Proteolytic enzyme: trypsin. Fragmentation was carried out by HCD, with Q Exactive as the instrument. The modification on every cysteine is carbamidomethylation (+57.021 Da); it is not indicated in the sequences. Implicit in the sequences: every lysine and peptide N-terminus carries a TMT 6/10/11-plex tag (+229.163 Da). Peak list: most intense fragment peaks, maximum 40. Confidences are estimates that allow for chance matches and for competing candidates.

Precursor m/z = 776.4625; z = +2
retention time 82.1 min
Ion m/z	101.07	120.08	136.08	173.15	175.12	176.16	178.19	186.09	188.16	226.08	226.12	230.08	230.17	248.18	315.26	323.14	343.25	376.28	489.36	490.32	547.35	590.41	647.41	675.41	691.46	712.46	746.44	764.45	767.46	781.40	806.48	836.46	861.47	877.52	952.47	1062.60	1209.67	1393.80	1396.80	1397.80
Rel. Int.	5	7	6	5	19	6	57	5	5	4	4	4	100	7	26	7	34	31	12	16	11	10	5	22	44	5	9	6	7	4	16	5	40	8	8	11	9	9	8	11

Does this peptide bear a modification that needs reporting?
Yes, specifically deamidation on N6.

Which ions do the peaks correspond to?
101.07 is imm. Q; 120.08 is imm. F; 186.09 is GQ internal; 230.17 is whole tag; 315.26 is a1; 343.25 is b1; 376.28 is y1; 489.36 is y2; 490.32 is b2; 547.35 is b3; 590.41 is y3; 647.41 is a4; 675.41 is b4; 691.46 is y4; 746.44 is b5; 767.46 is p-H2O^2; 806.48 is y5; 861.47 is b6; 877.52 is y6; 1062.60 is y8; 1209.67 is y9

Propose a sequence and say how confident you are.
IFGQAN[+0.9840]TTLK, probability 0.99

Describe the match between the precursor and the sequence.
Calculated m/z: 776.4610; error: +2.0 ppm.

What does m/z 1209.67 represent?
The signal at m/z 1209.67 corresponds to y9, namely the last 9 residues (FGQANTTLK), charge 1+.

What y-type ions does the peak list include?
y1, y2, y3, y4, y5, y6, y8 and y9.